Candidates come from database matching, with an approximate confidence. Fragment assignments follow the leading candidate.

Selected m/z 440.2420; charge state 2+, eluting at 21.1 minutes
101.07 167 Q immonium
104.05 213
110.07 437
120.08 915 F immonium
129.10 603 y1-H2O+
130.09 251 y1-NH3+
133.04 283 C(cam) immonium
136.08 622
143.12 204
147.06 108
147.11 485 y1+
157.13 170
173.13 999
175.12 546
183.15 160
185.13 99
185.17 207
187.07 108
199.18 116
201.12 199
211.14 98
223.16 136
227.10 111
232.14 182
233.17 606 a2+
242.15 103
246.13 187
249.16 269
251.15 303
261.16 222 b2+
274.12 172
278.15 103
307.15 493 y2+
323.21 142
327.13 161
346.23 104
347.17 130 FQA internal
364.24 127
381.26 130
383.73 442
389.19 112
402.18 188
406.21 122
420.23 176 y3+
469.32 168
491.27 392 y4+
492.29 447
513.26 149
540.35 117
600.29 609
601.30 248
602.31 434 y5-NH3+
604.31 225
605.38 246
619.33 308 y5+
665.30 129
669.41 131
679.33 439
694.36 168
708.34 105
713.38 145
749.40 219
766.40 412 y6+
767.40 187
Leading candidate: IFQALC[Carbamidomethyl]K
Match probability: 99%
PTMs: carbamidomethylation on C6
Chemical formula: C40H66N10O10S
Precursor error: +1.2 ppm
Share of listed intensity explained: 35%
Bonds covered: 6 of 6
Protein match: Solute carrier family 12 member 2 (SLC12A2, P55011)
Residues: 625-631
Protein's organism: Homo sapiens
Precursor neutral mass: 878.469 Da

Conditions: The sample material stems from Homo sapiens. Conditions of this sample: strain: HEK-293T; material: cells; genotype: Flag-CDK4 overexpression; treatment: anti-Flag immunoprecipitation; time: 48 h after transfection; extract: Flag M2-agarose pull-down, SDS-PAGE. Proteins were proteolysed with trypsin. Instrument = Orbitrap Fusion Lumos; fragmentation = HCD.